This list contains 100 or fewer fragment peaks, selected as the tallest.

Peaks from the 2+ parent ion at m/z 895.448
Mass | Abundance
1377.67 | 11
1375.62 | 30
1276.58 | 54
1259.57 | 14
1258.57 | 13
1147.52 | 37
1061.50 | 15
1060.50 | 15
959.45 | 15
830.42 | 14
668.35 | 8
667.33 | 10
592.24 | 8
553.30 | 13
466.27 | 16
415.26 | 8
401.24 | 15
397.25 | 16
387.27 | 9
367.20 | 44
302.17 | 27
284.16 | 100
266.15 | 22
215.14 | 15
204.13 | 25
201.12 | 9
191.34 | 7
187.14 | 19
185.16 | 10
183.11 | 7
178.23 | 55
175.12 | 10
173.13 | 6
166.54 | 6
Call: ISTLVESTEYNSVYGK (confident, 99%)
Modifications: none; Bonds covered: 13 of 15; Protein: Phycobiliprotein ApcE (apcE, M9PS01); Residues: 826-841; Specificity: one end was not made by the enzyme
Fragment ions: 173.13 [a2], 183.11 [b2-H2O], 187.14 [int. TL-CO], 201.12 [b2], 204.13 [y2], 215.14 [int. TL], 284.16 [b3-H2O], 302.17 [b3], 367.20 [y3], 397.25 [b4-H2O], 401.24 [int. STLV], 415.26 [b4], 466.27 [y4], 553.30 [y5], 667.33 [y6], 830.42 [y7], 959.45 [y8], 1060.50 [y9], 1061.50 [y9+i], 1147.52 [y10], 1258.57 [y11-H2O], 1259.57 [y11-H2O+i], 1276.58 [y11], 1375.62 [y12]

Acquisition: The sample was sourced from Pyropia haitanensis. Experimental condition: material: thalli; treatment: hydrated (control). The proteins had been digested by trypsin. Measured on Orbitrap Fusion Lumos (HCD).